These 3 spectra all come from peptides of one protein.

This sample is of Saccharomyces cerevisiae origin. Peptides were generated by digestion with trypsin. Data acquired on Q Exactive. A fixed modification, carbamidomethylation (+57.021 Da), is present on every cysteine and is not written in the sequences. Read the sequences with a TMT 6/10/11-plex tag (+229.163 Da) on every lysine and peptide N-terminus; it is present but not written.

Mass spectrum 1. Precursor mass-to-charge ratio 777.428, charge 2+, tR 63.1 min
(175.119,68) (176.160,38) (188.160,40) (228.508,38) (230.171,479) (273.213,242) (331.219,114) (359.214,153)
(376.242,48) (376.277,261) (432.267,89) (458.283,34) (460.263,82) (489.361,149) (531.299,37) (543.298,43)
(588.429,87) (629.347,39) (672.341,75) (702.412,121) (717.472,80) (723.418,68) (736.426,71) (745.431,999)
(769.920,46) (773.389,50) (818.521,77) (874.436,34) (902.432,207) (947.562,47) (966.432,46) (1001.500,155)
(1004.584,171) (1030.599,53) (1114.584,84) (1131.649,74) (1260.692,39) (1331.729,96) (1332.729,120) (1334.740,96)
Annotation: 230.171: intact tag, 331.219: a1, 359.214: b1, 376.277: y1, 432.267: a2, 460.263: b2, 489.361: y2, 543.298: b3-CH4SO, 588.429: y3, 672.341: b4-CH4SO, 717.472: y4, 745.431: prec-CH4SO++, 773.389: b5-CH4SO, 818.521: y5, 902.432: b6-CH4SO, 947.562: y6, 966.432: b6, 1001.500: b7-CH4SO, 1030.599: y7-CH4SO, 1114.584: b8-CH4SO, 1131.649: y8-CH4SO
Proposed peptide: ETM(+15.99)ETEVIK
Estimated probability: 99%

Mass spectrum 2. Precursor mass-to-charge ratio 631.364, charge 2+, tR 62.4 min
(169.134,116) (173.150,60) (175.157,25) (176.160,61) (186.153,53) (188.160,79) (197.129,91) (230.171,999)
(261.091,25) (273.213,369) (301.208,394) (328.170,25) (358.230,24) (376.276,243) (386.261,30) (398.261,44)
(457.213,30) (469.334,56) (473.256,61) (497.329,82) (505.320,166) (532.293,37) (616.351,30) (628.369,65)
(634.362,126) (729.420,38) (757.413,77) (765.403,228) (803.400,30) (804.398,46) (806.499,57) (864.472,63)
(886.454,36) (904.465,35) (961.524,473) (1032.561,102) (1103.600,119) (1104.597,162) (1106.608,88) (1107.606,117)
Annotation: 169.134: PV-CO internal, 197.129: PV internal, 230.171: intact tag, 261.091: ME internal, 273.213: a1, 301.208: b1, 328.170: PVM internal, 376.276: y1, 398.261: b2, 457.213: PVME internal, 469.334: a3, 497.329: b3, 505.320: y2, 616.351: y3-H2O, 628.369: b4, 634.362: y3, 729.420: a5, 757.413: b5, 765.403: y4, 864.472: y5, 886.454: b6, 961.524: y6
Proposed peptide: APVMEEK
Estimated probability: 99%

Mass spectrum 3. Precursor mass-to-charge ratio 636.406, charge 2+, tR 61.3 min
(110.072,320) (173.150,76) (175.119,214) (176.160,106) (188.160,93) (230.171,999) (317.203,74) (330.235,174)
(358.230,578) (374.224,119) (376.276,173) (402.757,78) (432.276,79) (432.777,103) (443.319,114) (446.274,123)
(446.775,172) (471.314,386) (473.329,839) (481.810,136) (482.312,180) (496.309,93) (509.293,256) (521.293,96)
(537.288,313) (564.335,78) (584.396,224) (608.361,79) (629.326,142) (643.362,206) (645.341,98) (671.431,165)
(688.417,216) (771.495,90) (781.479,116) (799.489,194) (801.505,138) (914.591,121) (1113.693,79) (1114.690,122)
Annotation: 230.171: intact tag, 330.235: a1, 358.230: b1, 376.276: y1, 443.319: a2, 471.314: b2, 473.329: y2, 584.396: b3, 671.431: b4, 688.417: y4, 771.495: a5, 781.479: b5-H2O, 799.489: b5, 801.505: y5, 914.591: y6
Proposed peptide: QIISQPK
Estimated probability: 99%

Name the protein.
Vacuolar protein sorting-associated protein 1 (VPS1, P21576).

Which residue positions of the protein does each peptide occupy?
QIISQPK (480-486), APVMEEK (572-578), ETMETEVIK (614-622).

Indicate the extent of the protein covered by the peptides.
23 of its 704 residues (3%).